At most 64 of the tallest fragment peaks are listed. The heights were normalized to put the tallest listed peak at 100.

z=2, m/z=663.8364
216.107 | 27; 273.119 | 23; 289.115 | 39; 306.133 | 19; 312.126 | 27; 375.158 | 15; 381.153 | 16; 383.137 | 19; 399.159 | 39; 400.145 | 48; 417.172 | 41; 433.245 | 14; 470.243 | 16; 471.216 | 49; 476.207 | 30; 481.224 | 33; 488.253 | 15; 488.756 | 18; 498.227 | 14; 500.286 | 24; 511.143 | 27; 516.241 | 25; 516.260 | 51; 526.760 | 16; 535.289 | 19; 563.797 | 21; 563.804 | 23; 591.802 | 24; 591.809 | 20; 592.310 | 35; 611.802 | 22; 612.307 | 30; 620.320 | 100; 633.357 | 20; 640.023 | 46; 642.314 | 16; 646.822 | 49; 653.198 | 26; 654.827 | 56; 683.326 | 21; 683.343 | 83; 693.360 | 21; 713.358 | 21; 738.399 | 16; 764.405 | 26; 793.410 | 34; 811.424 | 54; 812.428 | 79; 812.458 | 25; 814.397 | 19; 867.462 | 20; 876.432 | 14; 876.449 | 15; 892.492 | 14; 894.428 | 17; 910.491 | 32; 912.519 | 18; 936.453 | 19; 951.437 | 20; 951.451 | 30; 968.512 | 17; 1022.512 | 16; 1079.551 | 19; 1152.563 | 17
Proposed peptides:
1. SGGSQVKSYGQTK [99%]
Calculated monoisotopic mass: 1325.6575 Da; Mass error: +0.5 ppm; Backbone bonds with an ion: 8 of 12; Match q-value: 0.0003; Residues the ladder does not order: G3-S4, S8-Y9, Q11-K13
Assignments:
- int GSQ, 273.119
- b4+, 289.115
- b5-H2O+, 399.159
- b5-NH3+, 400.145
- b5+, 417.172
- y4+, 433.245
- b6-H2O+, 498.227
- b6+, 516.241
- y11++, 591.809
- y12-NH3++, 611.802
- y12-NH3++ M+1, 612.307
- y12++, 620.320
- parent-H2O++, 654.827
- y6+, 683.343
- b8-H2O+, 713.358
- y7-H2O+, 793.410
- y7+, 811.424
- b9-H2O+, 876.432
- y8-H2O+, 892.492
- b9+, 894.428
- y8+, 910.491
- b10+, 951.451

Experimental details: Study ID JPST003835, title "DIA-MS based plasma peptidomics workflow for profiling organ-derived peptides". Biological source: Mus musculus. Sample details: material: muscle; extract: endogenous peptide extract. The peptides were not produced by a protease digestion step. The mass spectrometer used for acquisition was timsTOF HT.